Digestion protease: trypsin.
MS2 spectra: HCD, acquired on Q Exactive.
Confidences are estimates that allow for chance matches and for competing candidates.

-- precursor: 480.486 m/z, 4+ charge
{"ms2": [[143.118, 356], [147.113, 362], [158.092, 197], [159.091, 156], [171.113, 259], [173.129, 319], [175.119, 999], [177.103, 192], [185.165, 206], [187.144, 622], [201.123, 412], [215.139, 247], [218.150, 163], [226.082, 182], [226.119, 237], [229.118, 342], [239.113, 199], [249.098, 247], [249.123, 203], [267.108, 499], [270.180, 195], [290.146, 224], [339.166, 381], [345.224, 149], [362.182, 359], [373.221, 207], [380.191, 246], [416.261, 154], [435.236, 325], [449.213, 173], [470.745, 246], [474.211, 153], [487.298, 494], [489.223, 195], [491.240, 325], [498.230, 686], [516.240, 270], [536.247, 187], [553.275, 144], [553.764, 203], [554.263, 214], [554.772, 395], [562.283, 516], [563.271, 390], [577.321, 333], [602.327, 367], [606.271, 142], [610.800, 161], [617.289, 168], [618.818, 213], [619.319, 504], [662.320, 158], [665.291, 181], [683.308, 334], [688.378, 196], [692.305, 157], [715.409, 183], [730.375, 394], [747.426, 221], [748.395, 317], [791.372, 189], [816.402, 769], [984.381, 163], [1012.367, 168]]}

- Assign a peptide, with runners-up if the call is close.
  HELSSELGFTREDRDK
Assignment confidence: high, 99%

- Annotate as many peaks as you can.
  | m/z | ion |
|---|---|
| 147.113 | y1 |
| 662.320 | y5 |
| 562.283 | y9++ |
| 618.818 | y10++ |
| 267.108 | b2 |
| 380.191 | b3 |
| 554.263 | b5 |
| 683.308 | b6 |
| 553.275 | b14+++ |
| 516.240 | y4-NH3 |
| 553.764 | y9-NH3++ |
| 249.098 | b2-H2O |
| 362.182 | b3-H2O |
| 449.213 | b4-H2O |
| 536.247 | b5-H2O |
| 665.291 | b6-H2O |
| 239.113 | a2 |

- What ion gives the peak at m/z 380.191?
  m/z 380.191 is due to b3, that is, the first 3 residues (HEL), charge 1+.

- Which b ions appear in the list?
  b2, b3, b5, b6 and b14.